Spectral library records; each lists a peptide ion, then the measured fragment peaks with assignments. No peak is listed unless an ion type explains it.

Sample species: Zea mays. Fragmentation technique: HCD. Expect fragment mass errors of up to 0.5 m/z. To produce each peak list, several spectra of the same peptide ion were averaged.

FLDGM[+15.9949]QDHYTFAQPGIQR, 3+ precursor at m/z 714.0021
• 285.33: 7 y(2)-H2O+
• 473.41: 9 y(4)+
• 553.37: 9 y(5)-NH3+ or b(9)-H2O++
• 570.39: 100 y(5)+
• 571.40: 23 y(5)+ isotope
• 681.52: 9 y(6)-NH3+
• 698.47: 14 y(6)+
• 699.50: 8 y(6)+ isotope
• 769.50: 4 y(7)+
• 883.24: 3 y(15)++
• 916.61: 23 y(8)+
• 917.58: 9 y(8)+ isotope
• 931.77: 13 y(16)-H2O++
• 940.75: 51 y(16)++
• 960.49: 2 b(8)+
• 1017.64: 35 y(9)+
• 1018.61: 2 y(9)+ isotope
• 1180.68: 15 y(10)+
• 1181.71: 6 y(10)+ isotope
• 1317.75: 9 y(11)+
Certainty: firm

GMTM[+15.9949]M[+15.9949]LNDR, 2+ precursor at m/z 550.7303
• 189.03: 41 b(2)+
• 290.06: 46 y(2)+ or b(3)+
• 404.10: 84 y(3)+
• 517.18: 100 y(4)+
• 811.43: 40 y(6)+
• 912.34: 38 y(7)+
Certainty: good